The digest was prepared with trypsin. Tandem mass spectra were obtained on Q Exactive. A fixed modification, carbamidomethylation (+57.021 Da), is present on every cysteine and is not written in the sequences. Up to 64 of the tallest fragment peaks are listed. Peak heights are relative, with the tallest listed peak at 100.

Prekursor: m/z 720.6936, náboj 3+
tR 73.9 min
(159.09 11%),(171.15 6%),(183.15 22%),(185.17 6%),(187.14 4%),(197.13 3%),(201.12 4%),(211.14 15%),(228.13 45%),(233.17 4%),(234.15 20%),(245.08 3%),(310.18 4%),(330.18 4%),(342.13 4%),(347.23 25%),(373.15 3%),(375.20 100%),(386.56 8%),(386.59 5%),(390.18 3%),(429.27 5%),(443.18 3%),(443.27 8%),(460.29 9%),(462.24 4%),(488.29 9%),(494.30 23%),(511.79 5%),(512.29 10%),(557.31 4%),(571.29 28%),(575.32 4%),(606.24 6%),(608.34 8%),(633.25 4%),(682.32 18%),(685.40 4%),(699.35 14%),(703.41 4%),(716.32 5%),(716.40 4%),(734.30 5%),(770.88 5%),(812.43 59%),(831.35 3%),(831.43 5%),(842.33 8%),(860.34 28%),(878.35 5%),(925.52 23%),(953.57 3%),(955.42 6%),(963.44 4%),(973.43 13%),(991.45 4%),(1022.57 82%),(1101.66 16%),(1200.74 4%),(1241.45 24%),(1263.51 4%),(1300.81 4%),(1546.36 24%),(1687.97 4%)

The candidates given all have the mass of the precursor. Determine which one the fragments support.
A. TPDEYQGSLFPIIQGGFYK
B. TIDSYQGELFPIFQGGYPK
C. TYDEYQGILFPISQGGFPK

A - TPDEYQGSLFPIIQGGFYK. The b and y ion matches total 12 for A, 0 for B and 0 for C.

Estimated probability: 99%
Assignments:
1022.57	y9
812.43	y7
571.29	y5
860.34	b8-H2O
925.52	y8
682.32	y6-NH3
699.35	y6
973.43	b9-H2O
606.24	b5
511.79	y9²⁺
878.35	b8
734.30	b6
310.18	y2
342.13	internal PDE
991.45	b9
633.25	internal PDEYQ
963.44	a9
443.18	b4
390.18	internal QGGF